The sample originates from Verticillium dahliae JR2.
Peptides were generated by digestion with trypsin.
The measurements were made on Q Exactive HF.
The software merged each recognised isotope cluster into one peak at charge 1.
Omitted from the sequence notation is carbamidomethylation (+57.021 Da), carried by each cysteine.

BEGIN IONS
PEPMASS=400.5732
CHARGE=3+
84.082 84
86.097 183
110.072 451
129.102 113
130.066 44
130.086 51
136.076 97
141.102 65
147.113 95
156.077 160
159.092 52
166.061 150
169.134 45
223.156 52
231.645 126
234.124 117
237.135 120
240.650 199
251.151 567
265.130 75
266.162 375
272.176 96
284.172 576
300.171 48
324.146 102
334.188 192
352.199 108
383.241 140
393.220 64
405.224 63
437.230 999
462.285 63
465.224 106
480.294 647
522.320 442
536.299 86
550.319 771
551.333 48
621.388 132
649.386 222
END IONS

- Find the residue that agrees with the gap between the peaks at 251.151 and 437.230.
  The two peaks differ by 186.079; this matches tryptophan (W), residue mass 186.079.

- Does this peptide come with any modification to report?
  The answer is no.

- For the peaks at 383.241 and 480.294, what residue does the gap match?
  It works out to 97.053, which fits proline (P) (residue mass 97.053).

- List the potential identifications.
  IHWIVAPVHK
Estimated confidence: 0.99
Other contenders: none close

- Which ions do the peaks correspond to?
  84.082 immonium K-NH3, 86.097 immonium L/I, 110.072 immonium H, 129.102 y1-H2O, 130.086 y1-NH3, 147.113 y1, 159.092 immonium W, 223.156 a2, 237.135 VH internal, 240.650 y4^2+, 251.151 b2, 266.162 y2-H2O, 272.176 WI-CO internal, 284.172 y2, 300.171 WI internal, 324.146 HW internal, 334.188 PVH internal, 383.241 y3, 405.224 APVH internal, 437.230 b3, 462.285 y4-H2O, 480.294 y4, 522.320 a4, 536.299 HWIV internal, 550.319 b4, 551.333 y5, 621.388 a5, 649.386 b5

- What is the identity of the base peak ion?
  Assignment for m/z 437.230: b3, i.e. the first 3 residues (IHW), charge 1+.